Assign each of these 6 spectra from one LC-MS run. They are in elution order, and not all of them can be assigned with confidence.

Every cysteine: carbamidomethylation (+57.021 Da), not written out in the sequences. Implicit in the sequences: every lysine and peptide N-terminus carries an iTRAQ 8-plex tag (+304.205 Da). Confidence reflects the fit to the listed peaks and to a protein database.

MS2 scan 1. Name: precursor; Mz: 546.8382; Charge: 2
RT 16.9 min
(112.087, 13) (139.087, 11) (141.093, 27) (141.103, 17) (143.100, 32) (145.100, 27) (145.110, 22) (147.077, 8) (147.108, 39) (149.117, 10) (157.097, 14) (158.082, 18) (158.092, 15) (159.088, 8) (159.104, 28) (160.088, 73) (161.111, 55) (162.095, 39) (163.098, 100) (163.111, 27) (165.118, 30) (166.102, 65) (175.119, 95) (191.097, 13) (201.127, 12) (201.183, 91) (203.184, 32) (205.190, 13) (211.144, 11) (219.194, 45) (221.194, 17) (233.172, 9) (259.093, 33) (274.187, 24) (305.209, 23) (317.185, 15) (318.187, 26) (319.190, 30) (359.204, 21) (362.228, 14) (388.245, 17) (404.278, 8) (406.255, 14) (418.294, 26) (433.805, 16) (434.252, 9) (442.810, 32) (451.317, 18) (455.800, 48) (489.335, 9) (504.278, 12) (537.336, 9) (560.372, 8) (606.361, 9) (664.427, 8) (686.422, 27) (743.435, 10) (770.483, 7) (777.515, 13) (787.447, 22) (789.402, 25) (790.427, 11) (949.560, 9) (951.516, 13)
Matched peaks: none
Rank 1: no reliable match

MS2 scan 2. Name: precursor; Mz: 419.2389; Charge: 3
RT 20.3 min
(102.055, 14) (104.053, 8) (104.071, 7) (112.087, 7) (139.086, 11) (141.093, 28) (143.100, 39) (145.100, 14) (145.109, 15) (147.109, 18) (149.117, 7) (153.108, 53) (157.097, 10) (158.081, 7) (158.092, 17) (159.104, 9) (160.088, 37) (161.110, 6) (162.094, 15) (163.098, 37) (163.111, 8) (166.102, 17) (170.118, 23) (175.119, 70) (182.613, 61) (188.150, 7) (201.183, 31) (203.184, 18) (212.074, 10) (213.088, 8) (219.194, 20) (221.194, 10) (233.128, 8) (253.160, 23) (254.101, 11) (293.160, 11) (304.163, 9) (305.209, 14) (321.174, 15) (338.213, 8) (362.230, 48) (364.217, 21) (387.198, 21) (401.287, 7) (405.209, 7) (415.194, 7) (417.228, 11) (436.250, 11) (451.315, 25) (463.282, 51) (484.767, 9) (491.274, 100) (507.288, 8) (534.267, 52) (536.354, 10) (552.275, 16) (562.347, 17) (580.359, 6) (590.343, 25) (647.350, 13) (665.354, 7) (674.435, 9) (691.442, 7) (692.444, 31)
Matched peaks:
m/z 175.119: y1 +R
m/z 304.163: y2 +E
m/z 405.209: y3 +T
m/z 552.275: y4 +F
m/z 665.354: y5 +I
m/z 362.230: b1 +G
m/z 491.274: b2 +E
m/z 590.343: b3 +V
m/z 158.092: y1-NH3
m/z 387.198: y3-H2O
m/z 534.267: y4-H2O
m/z 647.350: y5-H2O
m/z 463.282: a2
m/z 562.347: a3
m/z 102.055: immonium E
m/z 112.087: immonium R-NH3
m/z 305.209: tag ion
Rank 1: GEVIFTER at M+1 (0.99)
Modifications: only the fixed ones | Formula: C49[13C]7H91N14[15N]O17 | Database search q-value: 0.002

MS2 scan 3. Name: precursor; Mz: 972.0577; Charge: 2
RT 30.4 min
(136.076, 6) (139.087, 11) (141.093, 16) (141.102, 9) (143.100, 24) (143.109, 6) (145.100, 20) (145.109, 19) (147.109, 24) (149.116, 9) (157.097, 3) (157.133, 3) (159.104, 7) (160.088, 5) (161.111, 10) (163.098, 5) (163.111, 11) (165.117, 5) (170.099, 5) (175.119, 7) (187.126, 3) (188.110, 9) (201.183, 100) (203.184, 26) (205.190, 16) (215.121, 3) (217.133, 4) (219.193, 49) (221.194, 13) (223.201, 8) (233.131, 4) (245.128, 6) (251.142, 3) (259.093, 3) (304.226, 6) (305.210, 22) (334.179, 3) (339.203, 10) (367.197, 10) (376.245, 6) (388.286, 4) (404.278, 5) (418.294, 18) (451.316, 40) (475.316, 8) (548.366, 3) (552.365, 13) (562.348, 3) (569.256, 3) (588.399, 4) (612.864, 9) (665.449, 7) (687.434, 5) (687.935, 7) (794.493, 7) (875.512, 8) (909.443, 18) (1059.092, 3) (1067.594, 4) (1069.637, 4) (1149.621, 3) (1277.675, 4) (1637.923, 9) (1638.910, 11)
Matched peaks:
m/z 451.316: y1 +K
m/z 1067.594: y6
m/z 418.294: b1 +L
m/z 475.316: b2 +G
m/z 588.399: b3 +L
m/z 875.512: b6 +TAD
m/z 562.348: y2-NH3
m/z 136.076: immonium Y
m/z 305.210: tag ion
Rank 1: LGLTADPDYLQK at M+1 (0.50); else none of these (0.50)

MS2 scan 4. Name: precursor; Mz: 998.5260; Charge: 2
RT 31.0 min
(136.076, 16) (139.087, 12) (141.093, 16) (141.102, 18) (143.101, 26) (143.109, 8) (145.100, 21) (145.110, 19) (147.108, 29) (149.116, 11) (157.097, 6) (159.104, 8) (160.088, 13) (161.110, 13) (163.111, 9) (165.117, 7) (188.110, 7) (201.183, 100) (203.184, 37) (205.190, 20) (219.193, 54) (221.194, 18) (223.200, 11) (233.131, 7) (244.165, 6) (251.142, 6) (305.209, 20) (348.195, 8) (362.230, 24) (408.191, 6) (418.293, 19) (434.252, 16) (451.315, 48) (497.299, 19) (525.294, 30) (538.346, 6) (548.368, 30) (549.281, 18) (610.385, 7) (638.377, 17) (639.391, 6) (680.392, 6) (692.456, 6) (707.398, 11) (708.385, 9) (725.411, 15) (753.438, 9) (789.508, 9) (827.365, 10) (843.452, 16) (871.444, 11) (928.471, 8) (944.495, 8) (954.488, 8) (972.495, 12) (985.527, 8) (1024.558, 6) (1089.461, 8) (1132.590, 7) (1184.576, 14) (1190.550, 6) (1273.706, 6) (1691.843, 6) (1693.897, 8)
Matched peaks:
m/z 451.315: y1 +K
m/z 692.456: y4 +GAI
m/z 434.252: b1 +E
m/z 549.281: b2 +D
m/z 827.365: b4 +YD
m/z 1089.461: b6 +FD
m/z 136.076: immonium Y
m/z 305.209: tag ion
Rank 1: EDYDFDTIGAIK at M+1 (0.85); else none of these (0.15)
Modifications: only the fixed ones | Formula: C76[13C]14H139N19[15N]2O29 | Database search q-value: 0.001

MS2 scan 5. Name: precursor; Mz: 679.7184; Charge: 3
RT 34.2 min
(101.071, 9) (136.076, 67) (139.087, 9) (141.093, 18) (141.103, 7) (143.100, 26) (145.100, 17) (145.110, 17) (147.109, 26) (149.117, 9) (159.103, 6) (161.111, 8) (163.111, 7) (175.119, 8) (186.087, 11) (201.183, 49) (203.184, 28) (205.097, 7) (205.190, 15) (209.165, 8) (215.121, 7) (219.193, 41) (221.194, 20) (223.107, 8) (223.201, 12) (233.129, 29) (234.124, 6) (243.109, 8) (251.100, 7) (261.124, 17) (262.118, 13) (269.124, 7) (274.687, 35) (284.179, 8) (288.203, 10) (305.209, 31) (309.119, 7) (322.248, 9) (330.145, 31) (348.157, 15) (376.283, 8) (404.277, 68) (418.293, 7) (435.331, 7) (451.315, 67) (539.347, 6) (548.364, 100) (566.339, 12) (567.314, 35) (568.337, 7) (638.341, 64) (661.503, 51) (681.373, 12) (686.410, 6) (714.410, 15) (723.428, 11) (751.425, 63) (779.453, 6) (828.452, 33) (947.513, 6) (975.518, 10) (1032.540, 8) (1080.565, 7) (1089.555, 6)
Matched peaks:
m/z 451.315: y1 +K
m/z 548.364: y2 +P
m/z 274.687: y2 2+
m/z 404.277: b1 +V
m/z 714.410: b3 +YF
m/z 828.452: b4 +N
m/z 975.518: b5 +F
m/z 1032.540: b6 +G
m/z 1089.555: b7 +G
m/z 376.283: a1
m/z 539.347: a2
m/z 686.410: a3
m/z 243.109: internal-GGQ
m/z 262.118: internal-FGG
m/z 101.071: immonium Q
m/z 136.076: immonium Y
m/z 305.209: tag ion
Rank 1: VYFNFGGQGTLPK at M+1 (0.98)
Modifications: only the fixed ones | Formula: C82[13C]14H146N22[15N]2O24 | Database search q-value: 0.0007

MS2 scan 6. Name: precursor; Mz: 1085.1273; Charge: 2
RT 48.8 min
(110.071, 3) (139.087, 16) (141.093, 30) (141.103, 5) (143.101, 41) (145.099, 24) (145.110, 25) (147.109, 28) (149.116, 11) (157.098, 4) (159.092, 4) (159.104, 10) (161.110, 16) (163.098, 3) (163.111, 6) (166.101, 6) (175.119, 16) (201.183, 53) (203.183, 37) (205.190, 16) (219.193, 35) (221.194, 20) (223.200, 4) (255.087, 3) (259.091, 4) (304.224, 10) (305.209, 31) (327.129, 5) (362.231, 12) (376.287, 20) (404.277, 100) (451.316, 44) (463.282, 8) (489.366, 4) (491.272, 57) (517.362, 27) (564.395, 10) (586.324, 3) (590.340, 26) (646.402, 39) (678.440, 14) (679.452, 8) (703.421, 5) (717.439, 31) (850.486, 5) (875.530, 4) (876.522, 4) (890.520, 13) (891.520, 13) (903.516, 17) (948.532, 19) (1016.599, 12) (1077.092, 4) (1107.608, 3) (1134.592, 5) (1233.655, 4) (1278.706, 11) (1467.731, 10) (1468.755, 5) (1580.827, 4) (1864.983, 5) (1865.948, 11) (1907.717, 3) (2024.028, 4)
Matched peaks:
m/z 451.316: y1 +K
m/z 564.395: y2 +L
m/z 678.440: y3 +N
m/z 890.520: y5 +PD
m/z 404.277: b1 +V
m/z 517.362: b2 +L
m/z 646.402: b3 +E
m/z 717.439: b4 +A
m/z 903.516: b5 +W
m/z 1016.599: b6 +L
m/z 1134.592: y7-NH3
m/z 376.287: a1
m/z 489.366: a2
m/z 327.129: internal-NPD
m/z 159.092: immonium W
m/z 305.209: tag ion
m/z 891.520: y5 13C
Rank 1: VLEAWLFNPDNLK at M+2 (0.95)
Modifications: only the fixed ones | Formula: C88[13C]14H159N23[15N]2O26 | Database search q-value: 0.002

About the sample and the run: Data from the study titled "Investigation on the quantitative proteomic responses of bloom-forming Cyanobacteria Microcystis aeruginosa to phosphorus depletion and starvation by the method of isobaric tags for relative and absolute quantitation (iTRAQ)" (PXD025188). In terms of species, the sample is from Microcystis aeruginosa. The study asks how phosphorus limitation changes the proteome of the bloom-forming cyanobacterium Microcystis aeruginosa FACHB-905 and its microcystin production. Cultures were grown for 7 days at 5.4, 0.054 or 0 mg/L phosphorus, and biological replicates were combined in one 8-plex iTRAQ experiment. The runs are the 15 SCX fractions of that single labelled mixture. Cells ground in liquid nitrogen, TCA/acetone precipitation, SDT lysis, FASP trypsin digestion, 8-plex iTRAQ labelling, pooled, SCX fractionation into 15 fractions, C18 nanoLC-MS/MS (60 min) on Q Exactive, positive mode, top-10 HCD. The sample: strain: FACHB-905; material: cells; medium: BG-11 with varied phosphorus; time: 7 days; mixed conditions: phosphorus 5.4 mg/L (2 replicates), 0.054 mg/L (3 replicates), 0 mg/L (3 replicates); fraction: SCX fraction 5. Protein digestion was performed with trypsin. For these measurements the instrument was Q Exactive HF and fragmentation was done by HCD.